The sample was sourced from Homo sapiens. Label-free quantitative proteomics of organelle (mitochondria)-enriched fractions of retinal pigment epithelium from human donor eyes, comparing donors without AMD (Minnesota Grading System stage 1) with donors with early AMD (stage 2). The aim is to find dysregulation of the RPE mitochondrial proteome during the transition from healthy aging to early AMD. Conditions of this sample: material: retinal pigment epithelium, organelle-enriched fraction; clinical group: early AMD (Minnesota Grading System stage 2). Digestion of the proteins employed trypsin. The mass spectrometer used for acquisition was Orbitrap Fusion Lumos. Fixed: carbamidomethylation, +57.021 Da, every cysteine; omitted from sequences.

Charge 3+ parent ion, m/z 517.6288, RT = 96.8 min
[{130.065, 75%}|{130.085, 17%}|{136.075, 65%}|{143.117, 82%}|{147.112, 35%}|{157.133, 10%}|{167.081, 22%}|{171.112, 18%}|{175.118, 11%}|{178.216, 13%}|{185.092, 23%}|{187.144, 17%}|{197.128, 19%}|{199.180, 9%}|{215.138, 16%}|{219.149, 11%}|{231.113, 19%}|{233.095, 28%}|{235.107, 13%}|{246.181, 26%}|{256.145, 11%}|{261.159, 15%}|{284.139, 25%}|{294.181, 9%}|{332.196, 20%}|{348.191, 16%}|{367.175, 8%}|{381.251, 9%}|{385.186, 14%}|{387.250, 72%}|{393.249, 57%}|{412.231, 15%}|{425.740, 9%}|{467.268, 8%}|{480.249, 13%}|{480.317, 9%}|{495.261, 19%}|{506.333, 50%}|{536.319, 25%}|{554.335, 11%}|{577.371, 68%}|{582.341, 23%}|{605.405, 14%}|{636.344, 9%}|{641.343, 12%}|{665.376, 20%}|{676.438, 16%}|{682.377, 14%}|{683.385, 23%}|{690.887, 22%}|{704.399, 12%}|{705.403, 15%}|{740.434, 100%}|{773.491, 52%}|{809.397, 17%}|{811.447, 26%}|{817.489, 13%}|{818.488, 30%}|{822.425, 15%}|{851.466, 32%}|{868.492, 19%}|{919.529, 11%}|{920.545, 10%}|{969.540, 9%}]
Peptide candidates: {"GLKPWTQYAIFVK": "high"}
Modified residues: none | Chemical formula: C77H115N17O17 | Calculated monoisotopic mass: 1549.8657 Da | Explained intensity: 58% | Bond coverage: 9 of 12 | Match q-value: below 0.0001 | Protein match: Insulin receptor (INSR, P06213) | Location: 582-594 | Stretches of unproven order: G1-L2, K3-W5
Peak identities: {"130.09": "y1-NH3", "136.08": "imm. Y", "143.12": "a2", "147.11": "y1", "171.11": "b2", "197.13": "y3(2+)", "235.11": "internal-YA", "246.18": "y2", "256.15": "internal-PW-CO", "261.16": "internal-IF", "284.14": "internal-PW", "332.20": "internal-AIF", "348.19": "internal-YAI", "367.18": "internal-PWT-H2O", "385.19": "internal-PWT", "393.25": "y3", "412.23": "internal-KPW", "495.26": "internal-YAIF", "506.33": "y4", "577.37": "y5", "582.34": "b5", "665.38": "b6-H2O", "682.38": "y11-NH3(2+)", "683.39": "b6", "690.89": "y11(2+)", "740.43": "y6", "811.45": "b7", "851.47": "y7-NH3", "868.49": "y7", "969.54": "y8"}